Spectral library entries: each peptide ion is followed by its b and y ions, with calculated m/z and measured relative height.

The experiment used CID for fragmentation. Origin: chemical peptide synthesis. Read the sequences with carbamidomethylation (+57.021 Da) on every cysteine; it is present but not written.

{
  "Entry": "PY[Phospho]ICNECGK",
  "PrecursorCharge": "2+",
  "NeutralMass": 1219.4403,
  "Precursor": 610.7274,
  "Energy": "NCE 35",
  "m_z": [204.134,304.129,341.090,364.165,440.686,454.174,493.208,562.201,614.204,728.247,767.281,857.290,880.365,1017.321,1074.342,1123.395],
  "y": [100,10,679,380,10,310,120,290,60,130,559,240,999,90,90,240],
  "annotation": ["y2","y5^2","b2","y3","y7^2","b3","y4","y8^2","b4","b5","y6","b6","y7","b7","b8","y8"]
}

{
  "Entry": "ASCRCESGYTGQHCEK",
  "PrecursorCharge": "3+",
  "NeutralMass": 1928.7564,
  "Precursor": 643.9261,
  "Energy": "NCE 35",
  "m_z": [276.155,287.126,318.123,319.107,351.155,379.666,382.644,426.160,430.190,436.186,454.671,475.208,511.722,536.203,540.232,573.245,583.748,586.727,615.237,635.239,679.267,701.304,728.285,747.796,758.325,764.281,806.336,827.811,851.313,859.373,886.351,892.333,908.335,929.867,1022.436,1071.398,1079.458,1166.490,1172.446,1229.467,1357.526],
  "y": [20,70,10,10,20,150,30,60,500,330,50,50,170,170,140,450,370,200,90,50,30,130,40,310,999,270,90,160,180,899,220,679,390,70,90,350,120,60,70,30,60],
  "annotation": ["y2","y4^2","b5^2","b3","y5^2","y6^2","b6^2","b7^2","y7^2","y3","b8^2","b4","y8^2","b9^2","y9^2","y4","y10^2","b10^2","b11^2","b5","b12^2","y5","y12^2","b13^2","y6","b6","y13^2","b14^2","b7","y7","y14^2","b15^2","b8","y15^2","y8","b9","y9","y10","b10","b11","b12"]
}

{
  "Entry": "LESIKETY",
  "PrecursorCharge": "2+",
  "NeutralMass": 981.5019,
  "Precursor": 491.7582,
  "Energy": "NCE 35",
  "m_z": [182.081,243.134,283.129,330.166,401.221,412.171,435.216,443.250,540.266,571.345,653.350,700.388,740.383,801.435,869.425],
  "y": [197,460,26,53,66,13,39,26,105,26,66,39,999,237,39],
  "annotation": ["y1","b2","y2","b3","b7^2","y3","y7^2","b4","y4","b5","y5","b6","y6","b7","y7"]
}

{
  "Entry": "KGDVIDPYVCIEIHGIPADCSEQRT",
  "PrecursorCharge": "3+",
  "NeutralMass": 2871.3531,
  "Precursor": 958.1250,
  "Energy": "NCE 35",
  "m_z": [301.151,310.654,400.219,404.225,483.701,513.303,532.227,533.268,574.276,588.769,620.300,628.330,630.818,685.810,695.340,725.383,742.352,751.882,780.331,806.873,820.411,848.922,863.415,888.446,895.357,905.464,943.430,966.395,987.515,989.509,992.964,1047.022,1063.447,1074.496,1123.022,1147.545,1170.554,1176.531,1180.536,1233.553,1235.075,1237.078,1260.629,1286.612,1299.104,1344.126,1370.612,1372.636,1377.155,1389.672,1483.696,1502.756,1612.738],
  "y": [10,10,10,30,10,60,40,10,30,20,20,320,30,140,60,70,90,50,280,80,220,539,100,100,120,649,210,20,90,60,40,160,999,40,490,90,60,100,220,280,160,80,50,40,30,40,110,90,10,90,20,150,20],
  "annotation": ["b3","y5^2","b4","y3","y8^2","b5","y9^2","y4","b10^2","y10^2","y5","b6","b11^2","y12^2","b12^2","b7","y13^2","b13^2","y6","y14^2","b14^2","b15^2","y15^2","b8","y7","b16^2","y16^2","y8","b9","b18^2","y17^2","b19^2","y9","y18^2","y19^2","b10","b21^2","y10","y20^2","y11","b22^2","y21^2","b11","y22^2","b23^2","y23^2","y12","y24^2","b24^2","b12","y13","b13","y14"]
}

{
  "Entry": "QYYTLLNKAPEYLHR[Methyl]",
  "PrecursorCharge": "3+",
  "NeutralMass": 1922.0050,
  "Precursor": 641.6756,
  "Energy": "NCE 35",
  "m_z": [189.135,292.129,301.674,326.194,414.722,439.278,450.240,455.193,512.777,514.288,548.295,556.240,571.309,596.822,602.341,627.851,661.343,669.324,684.393,731.383,734.917,742.875,782.408,799.417,816.449,828.436,867.946,896.451,897.981,899.473,1024.546,1095.583],
  "y": [20,50,10,80,829,120,260,30,20,110,90,10,380,20,200,559,10,10,260,100,230,10,30,10,649,999,50,20,40,130,20,70],
  "annotation": ["y1","b2","y4^2","y2","y6^2","y3","y7^2","b3","b8^2","y8^2","b9^2","b4","y9^2","b10^2","y4","y10^2","b11^2","b5","y11^2","y5","y12^2","b12^2","b6","b13^2","y13^2","y6","b14^2","b7","y14^2","y7","b8","b9"]
}